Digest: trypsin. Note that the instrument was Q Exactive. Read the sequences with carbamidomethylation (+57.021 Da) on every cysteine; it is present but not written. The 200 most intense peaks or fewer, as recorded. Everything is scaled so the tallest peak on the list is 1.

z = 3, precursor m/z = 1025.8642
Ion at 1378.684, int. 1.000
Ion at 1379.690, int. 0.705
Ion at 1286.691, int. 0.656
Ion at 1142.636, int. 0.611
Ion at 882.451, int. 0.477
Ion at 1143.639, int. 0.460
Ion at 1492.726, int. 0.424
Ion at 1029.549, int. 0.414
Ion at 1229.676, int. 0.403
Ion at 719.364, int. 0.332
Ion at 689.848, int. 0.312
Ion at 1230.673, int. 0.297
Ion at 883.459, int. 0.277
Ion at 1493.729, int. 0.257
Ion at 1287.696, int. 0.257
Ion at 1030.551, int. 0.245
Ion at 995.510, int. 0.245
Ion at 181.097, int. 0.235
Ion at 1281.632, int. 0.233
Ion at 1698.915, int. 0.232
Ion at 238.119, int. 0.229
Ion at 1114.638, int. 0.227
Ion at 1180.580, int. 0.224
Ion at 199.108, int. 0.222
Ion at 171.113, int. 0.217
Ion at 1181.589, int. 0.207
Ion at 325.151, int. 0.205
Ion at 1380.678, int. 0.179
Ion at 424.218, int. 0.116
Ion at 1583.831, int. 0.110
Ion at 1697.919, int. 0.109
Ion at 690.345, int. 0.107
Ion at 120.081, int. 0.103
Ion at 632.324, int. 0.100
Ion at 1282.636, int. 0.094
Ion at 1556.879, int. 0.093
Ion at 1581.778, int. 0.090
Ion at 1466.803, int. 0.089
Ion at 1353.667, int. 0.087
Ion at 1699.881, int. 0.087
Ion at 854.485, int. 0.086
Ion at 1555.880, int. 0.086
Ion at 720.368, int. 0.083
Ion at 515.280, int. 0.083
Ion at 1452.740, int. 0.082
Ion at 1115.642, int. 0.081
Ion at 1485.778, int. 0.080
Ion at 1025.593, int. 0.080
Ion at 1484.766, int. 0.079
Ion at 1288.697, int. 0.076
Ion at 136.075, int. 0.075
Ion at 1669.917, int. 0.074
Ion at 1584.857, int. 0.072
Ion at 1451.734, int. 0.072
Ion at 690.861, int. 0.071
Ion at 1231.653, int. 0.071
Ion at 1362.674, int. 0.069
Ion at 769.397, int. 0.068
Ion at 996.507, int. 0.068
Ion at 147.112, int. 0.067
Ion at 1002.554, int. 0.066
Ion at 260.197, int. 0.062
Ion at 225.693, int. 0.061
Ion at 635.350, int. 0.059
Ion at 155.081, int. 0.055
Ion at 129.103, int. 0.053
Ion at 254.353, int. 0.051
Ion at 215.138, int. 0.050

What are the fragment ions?
y12 1378.68 | y12 iso1 1379.69 | b11 1286.69 | b9 1142.64 | b9 iso1 1143.64 | y13 1492.73 | b8 1029.55 | b10 1229.68 | y6 719.36 | y12++ 689.85 | b10 iso1 1230.67 | y13 iso1 1493.73 | b11 iso1 1287.70 | b8 iso1 1030.55 | y8 995.51 | int PT-H2O 181.10 | y11 1281.63 | a9 1114.64 | y10 1180.58 | int PT 199.11 | int PT-CO 171.11 | y10 iso1 1181.59 | b15 1697.92 | y12++ iso1 690.35 | Imm-F 120.08 | y5 632.32 | y11 iso1 1282.64 | y6 iso1 720.37 | b8++ 515.28 | a9 iso1 1115.64 | b11 iso2 1288.70 | Imm-Y 136.08 | b6 769.40 | y8 iso1 996.51 | y1 147.11 | y2 260.20 | int GP 155.08 | y1-H2O 129.10 | b2 215.14

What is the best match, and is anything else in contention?
- TIDRPWIFISGPTVNPTGQLYSNEEIK | 99%

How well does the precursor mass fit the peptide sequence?
The calculated m/z is 1025.8644, so the error is -0.2 ppm.

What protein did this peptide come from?
methionine S-methyltransferase (LOC101254039, A0A3Q7EPT7), residues 827 to 853.

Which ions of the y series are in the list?
y1, y2, y5, y6, y8, y10, y11, y12 and y13.

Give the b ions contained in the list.
b2, b6, b8, b9, b10, b11 and b15.